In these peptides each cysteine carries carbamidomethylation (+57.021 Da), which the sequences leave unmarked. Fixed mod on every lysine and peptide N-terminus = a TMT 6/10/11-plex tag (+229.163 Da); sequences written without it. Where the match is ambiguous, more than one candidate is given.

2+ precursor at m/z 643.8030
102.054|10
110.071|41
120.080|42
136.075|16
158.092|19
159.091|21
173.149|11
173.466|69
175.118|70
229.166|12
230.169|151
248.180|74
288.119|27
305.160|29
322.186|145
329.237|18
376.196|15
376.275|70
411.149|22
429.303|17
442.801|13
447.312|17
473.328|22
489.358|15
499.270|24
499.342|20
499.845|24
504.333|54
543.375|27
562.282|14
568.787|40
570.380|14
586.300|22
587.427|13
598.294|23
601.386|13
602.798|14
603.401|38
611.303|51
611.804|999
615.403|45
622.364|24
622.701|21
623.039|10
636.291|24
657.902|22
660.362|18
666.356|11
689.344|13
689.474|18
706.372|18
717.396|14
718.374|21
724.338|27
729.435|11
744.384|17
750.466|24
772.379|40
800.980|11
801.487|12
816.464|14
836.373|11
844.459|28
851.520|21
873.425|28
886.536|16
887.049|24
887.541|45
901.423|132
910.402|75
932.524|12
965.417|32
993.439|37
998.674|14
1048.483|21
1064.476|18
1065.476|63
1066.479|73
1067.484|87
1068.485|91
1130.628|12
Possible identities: {"M[+15.9949]GESWEFR": "fairly high, 90%"}
Elemental formula: C54[13C]4H84N13[15N]O17S; Monoisotopic mass: 1285.5964 Da; Mass error: -3.9 ppm; Explained intensity: 52%; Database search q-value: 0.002; Protein's organism: Chaetomium thermophilum; Measured neutral mass: 1285.591 Da; Order taken from the database: G2-E3, S4-W5
Annotation: 175.12 [y1 +R] | 322.19 [y2 +F] | 724.34 [y5 +SWE] | 910.40 [y7 +GE] | 836.37 [b5] | 965.42 [b6 +E] | 158.09 [y1-NH3] | 305.16 [y2-NH3] | 499.27 [b3-CH4SO] | 586.30 [b4-CH4SO] | 772.38 [b5-CH4SO] | 901.42 [b6-CH4SO] | 1048.48 [b7-CH4SO] | 611.80 [p-CH4SO^2+] | 102.05 [imm E] | 120.08 [imm F] | 159.09 [imm W] | 230.17 [tag ion]

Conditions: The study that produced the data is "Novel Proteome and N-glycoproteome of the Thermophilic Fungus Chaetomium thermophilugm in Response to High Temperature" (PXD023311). Sample from Thermochaetoides thermophila. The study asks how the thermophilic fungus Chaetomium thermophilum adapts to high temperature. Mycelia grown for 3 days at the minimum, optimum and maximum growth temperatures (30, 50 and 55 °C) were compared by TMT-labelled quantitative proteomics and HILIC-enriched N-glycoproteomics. Recorded for this sample: strain: CGMCC 3.17990; material: mycelium; medium: CCM medium; time: 3 days growth; temperature: 30, 50 and 55 °C mixed in one TMT set; fraction: 10. Protease used: trypsin. Precursors were fragmented using HCD; instrument: Q Exactive Plus.